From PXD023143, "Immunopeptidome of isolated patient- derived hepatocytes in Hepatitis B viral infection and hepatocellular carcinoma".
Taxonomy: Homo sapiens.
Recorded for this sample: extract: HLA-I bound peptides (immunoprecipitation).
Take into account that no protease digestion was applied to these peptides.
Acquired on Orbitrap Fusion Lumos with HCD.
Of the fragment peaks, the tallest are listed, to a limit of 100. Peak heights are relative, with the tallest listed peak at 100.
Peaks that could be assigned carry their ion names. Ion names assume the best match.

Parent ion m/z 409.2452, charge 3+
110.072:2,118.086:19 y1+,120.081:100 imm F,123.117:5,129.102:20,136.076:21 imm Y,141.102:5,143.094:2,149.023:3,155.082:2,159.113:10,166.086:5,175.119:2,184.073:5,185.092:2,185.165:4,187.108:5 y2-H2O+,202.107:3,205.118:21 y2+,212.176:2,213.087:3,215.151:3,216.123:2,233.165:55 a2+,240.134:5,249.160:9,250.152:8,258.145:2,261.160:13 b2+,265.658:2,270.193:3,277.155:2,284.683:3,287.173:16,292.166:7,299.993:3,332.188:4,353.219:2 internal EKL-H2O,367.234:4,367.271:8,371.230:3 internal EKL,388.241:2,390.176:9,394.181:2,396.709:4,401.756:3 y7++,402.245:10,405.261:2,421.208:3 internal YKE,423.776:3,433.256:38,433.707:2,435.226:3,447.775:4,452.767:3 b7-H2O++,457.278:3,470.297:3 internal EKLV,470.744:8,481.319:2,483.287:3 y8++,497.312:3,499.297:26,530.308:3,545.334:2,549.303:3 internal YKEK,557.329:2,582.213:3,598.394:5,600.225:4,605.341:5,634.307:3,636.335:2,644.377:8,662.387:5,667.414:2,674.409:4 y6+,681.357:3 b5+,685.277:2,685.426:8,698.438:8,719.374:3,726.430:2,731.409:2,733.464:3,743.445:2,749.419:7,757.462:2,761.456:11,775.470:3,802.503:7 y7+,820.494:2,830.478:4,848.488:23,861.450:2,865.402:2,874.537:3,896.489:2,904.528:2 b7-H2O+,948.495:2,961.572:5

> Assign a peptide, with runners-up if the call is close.
FLYKEKLVSV
Certainty: almost certain
Probably co-isolated: RLYPPVPGIGR, 3+, precursor 408.91. Ions: 175.119 (y1+); 270.193 (b2+); 402.245 (y4+); 433.256 (b3+); 499.297 (y5+); 530.308 (b4+); 726.430 (b6+)